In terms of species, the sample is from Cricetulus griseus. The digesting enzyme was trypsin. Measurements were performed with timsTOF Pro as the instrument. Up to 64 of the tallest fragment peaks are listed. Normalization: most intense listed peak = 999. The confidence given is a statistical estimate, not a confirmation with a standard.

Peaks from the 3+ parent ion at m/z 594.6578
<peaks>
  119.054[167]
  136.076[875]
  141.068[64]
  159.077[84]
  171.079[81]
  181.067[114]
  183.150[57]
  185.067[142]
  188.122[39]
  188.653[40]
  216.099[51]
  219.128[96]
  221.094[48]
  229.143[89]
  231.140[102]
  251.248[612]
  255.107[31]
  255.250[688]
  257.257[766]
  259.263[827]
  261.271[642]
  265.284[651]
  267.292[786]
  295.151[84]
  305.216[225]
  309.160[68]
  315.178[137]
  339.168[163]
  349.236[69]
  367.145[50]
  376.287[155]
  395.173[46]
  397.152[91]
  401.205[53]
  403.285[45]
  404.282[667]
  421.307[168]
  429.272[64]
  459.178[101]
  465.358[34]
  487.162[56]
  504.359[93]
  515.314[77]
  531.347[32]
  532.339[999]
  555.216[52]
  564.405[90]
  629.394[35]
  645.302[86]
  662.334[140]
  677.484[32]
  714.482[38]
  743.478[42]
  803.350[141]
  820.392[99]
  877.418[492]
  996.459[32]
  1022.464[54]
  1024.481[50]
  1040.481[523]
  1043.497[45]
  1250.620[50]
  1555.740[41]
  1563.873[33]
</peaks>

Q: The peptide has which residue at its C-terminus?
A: R, that is, arginine.

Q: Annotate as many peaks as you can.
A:
mz,ion
662.334,y5
820.392,y7
877.418,y8
1040.481,y9
1250.620,y11
404.282,b1
532.339,b2
629.394,b3
645.302,y5-NH3
1022.464,y9-H2O
515.314,b2-NH3
376.287,a1
216.099,int. GGT
136.076,Imm-Y
305.216,cleaved tag

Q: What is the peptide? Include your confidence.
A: [TMTpro]-VQPIYGGTNEIMR, 99%

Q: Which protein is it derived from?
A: Long-chain specific acyl-CoA dehydrogenase, mitochondrial (Acadl, A0A061IJV6), residues 407 to 419.

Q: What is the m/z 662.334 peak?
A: m/z 662.334: y5, the last 5 residues (NEIMR), charge 1+.

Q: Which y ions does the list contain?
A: y5, y7, y8, y9 and y11.